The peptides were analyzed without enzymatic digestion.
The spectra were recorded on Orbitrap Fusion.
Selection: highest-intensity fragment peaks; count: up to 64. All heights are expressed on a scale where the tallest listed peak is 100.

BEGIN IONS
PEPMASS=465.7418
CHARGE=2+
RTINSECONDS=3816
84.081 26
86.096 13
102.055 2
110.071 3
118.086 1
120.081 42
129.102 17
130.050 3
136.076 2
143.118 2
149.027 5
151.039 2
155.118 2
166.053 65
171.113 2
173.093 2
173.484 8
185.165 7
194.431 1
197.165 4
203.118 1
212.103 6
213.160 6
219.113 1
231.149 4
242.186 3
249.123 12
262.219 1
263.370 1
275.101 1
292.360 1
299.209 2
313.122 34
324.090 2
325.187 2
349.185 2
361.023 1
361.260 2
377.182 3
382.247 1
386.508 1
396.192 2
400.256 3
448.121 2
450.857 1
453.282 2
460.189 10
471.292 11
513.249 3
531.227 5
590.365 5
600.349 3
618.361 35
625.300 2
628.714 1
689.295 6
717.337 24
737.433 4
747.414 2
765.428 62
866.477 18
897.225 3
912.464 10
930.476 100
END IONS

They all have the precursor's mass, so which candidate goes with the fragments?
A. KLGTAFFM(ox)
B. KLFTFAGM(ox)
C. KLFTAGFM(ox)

Answer A: KLGTAFFM(ox).

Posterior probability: 99%
Peak identities: 84.081 = K-NH3 immonium, 86.096 = L/I immonium, 102.055 = y1-CH4SO, 120.081 = F immonium, 143.118 = int. LG-CO, 166.053 = y1, 171.113 = int. LG, 173.093 = int. TA, 219.113 = int. AF, 242.186 = b2, 249.123 = y2-CH4SO, 299.209 = b3, 313.122 = y2, 377.182 = int. GTAF, 382.247 = b4-H2O, 396.192 = y3-CH4SO, 400.256 = b4, 453.282 = b5-H2O, 460.189 = y3, 471.292 = b5, 531.227 = y4, 590.365 = a6, 600.349 = b6-H2O, 618.361 = b6, 625.300 = y6-CH4SO, 689.295 = y6, 737.433 = a7, 747.414 = b7-H2O, 765.428 = b7, 930.476 = p